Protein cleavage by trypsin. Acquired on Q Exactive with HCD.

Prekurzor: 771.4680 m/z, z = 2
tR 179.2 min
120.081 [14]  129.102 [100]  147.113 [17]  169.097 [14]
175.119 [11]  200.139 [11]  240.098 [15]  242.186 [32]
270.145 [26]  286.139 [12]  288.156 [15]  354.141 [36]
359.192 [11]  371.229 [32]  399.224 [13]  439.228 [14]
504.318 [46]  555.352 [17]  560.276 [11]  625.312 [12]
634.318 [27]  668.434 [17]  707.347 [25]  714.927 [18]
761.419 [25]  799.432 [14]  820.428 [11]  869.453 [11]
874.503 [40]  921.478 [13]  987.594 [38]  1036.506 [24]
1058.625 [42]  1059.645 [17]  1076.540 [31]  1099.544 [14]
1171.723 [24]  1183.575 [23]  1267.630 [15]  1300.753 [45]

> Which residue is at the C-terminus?
Lysine, K.

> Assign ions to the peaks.
147.113 is y1, 504.318 is y4, 761.419 is y6, 874.503 is y7, 987.594 is y8, 1058.625 is y9, 1300.753 is y11, 714.927 is y12²⁺, 242.186 is b2, 371.229 is b3, 555.352 is b5, 668.434 is b6, 129.102 is y1-H2O, 120.081 is immonium F, 1059.645 is y9+i

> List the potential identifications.
LKELALLEQPFIK
Estimated confidence: 99%
Not ruled out: none

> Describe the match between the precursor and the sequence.
The calculated m/z equals 771.4687; accordingly, the error equals -0.9 ppm.

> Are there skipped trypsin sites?
Yes, 1; the enzyme did not cut after K2.